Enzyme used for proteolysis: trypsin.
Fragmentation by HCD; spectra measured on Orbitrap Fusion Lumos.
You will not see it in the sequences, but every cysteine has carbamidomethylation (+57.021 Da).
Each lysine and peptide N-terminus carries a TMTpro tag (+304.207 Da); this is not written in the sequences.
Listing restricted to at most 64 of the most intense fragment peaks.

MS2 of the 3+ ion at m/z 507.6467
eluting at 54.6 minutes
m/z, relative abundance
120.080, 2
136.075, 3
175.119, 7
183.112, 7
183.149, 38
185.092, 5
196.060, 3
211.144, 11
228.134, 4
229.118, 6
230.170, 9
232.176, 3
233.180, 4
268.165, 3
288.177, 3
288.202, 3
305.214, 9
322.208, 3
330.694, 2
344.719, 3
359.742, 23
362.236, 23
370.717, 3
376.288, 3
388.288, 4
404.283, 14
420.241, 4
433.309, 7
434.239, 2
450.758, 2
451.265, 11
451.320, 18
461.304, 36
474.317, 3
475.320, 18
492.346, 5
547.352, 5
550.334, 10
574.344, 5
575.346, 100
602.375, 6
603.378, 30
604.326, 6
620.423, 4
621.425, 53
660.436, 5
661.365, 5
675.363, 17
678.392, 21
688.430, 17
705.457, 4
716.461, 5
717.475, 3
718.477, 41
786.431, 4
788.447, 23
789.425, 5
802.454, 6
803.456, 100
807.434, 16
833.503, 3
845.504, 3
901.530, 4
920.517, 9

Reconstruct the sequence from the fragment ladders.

The 3+ precursor ion, m/z 507.6467, has neutral mass 1519.918 Da.

y ladder, starting at 19.018 for water plus a proton, read from the C-terminus:
y1 451.320: +432.302 = K(+304.21)
y3 621.425: +170.105 = possibly A + V, or G + L/I
y4 718.477: +97.052 = P
y5 833.503: +115.026 = D
What is left from the last y ion to MH+: 687.42 = unidentified residues

Beginning at a proton (1.007), read the b ions from the N-terminus:
b1 362.236: +361.229 = G with the terminal +304.21
b2 461.304: +99.068 = V
b3 575.346: +114.042 = N
b4 688.430: +113.084 = L/I
b5 803.456: +115.026 = D

Putting the steps together: GVNLDP<gap 170.105>K. This is not a full sequence. L = Leu or Ile.

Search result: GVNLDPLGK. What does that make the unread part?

170.105: LG, 170.106 by calculation
Calculated mass 1519.922 Da; observed 1519.918 Da.

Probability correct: 99%
Peak labels: 451.320 is y(1); 621.425 is y(3); 718.477 is y(4); 359.742 is y(4)++; 833.503 is y(5); 362.236 is b(1); 461.304 is b(2); 575.346 is b(3); 688.430 is b(4); 803.456 is b(5); 786.431 is b(5)-NH3; 433.309 is a(2); 547.352 is a(3); 660.436 is a(4); 183.149 is int(PL-CO); 211.144 is int(PL); 228.134 is int(NL); 229.118 is int(LD); 268.165 is int(PLG); 305.214 is whole tag